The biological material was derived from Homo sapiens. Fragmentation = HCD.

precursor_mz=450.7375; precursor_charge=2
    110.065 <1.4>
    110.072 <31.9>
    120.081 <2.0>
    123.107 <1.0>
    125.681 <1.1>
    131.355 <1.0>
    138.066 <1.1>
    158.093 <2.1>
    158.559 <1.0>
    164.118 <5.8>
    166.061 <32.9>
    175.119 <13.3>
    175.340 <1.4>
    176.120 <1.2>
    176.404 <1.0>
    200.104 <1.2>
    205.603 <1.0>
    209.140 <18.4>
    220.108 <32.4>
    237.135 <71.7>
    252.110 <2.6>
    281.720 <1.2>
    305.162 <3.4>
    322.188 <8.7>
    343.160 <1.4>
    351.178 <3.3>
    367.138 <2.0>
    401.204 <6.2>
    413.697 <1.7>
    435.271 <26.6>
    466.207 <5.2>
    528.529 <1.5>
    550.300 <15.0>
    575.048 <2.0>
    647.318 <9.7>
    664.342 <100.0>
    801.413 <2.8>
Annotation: y1 (175.119); y2 (322.188); y3 (435.271); y4 (550.300); y5 (664.342); y6(2+) (401.204); b2 (237.135); b3 (351.178); b4 (466.207); y1-NH3 (158.093); y2-NH3 (305.162); y5-NH3 (647.318); a2 (209.140); internal-HN (252.110); internal-NDI (343.160); internal-HND (367.138); imm. H (110.072); imm. F (120.081); y1 M+1 (176.120)
Assignment: VHNDIFR
Chance of being right: 0.99
Mods: none
Molecular formula: C40H61N13O11
Calculated mass: 899.4613 Da
Matched intensity: 78%
Cleavages seen: 6 of 6
Organism: Homo sapiens